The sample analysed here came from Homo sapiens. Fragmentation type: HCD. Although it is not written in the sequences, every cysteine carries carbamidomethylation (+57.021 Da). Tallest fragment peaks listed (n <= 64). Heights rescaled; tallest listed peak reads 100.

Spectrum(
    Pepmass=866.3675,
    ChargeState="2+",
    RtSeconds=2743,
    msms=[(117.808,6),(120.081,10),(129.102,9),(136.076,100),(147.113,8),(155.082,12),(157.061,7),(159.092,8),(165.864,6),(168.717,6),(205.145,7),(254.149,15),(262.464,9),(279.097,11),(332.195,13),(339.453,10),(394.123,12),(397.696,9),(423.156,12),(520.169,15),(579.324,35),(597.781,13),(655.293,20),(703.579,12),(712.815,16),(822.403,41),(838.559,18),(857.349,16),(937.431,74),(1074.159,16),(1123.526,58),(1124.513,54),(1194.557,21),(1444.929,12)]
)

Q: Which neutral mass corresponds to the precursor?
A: Using (m/z − 1.00728) × 2, the mass is 1730.720 Da.

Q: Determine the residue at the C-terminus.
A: Lysine (K).

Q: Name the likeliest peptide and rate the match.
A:
1) SGYDDAWDQDRFEK (prob. 99%)

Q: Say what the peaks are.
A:
120.08,F immonium
129.10,y1-H2O
136.08,Y immonium
147.11,y1
159.09,W immonium
279.10,int(YD)
394.12,int(YDD)
423.16,b4
520.17,b5-H2O
579.32,y4
597.78,y9++
655.29,y10++
712.82,y11++
822.40,y6
857.35,p-H2O++
937.43,y7
1123.53,y8
1194.56,y9

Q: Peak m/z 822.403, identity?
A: It is y6 at m/z 822.403: the last 6 residues (QDRFEK), charge 1+.

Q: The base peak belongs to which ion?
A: m/z 136.076: Y immonium, the immonium ion of tyrosine.

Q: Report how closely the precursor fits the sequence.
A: Using the theoretical m/z of 866.3659, one obtains an error of +1.8 ppm.

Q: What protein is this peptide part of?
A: DNA-directed RNA polymerases I and III subunit RPAC1 (POLR1C, O15160), residues 34 to 47.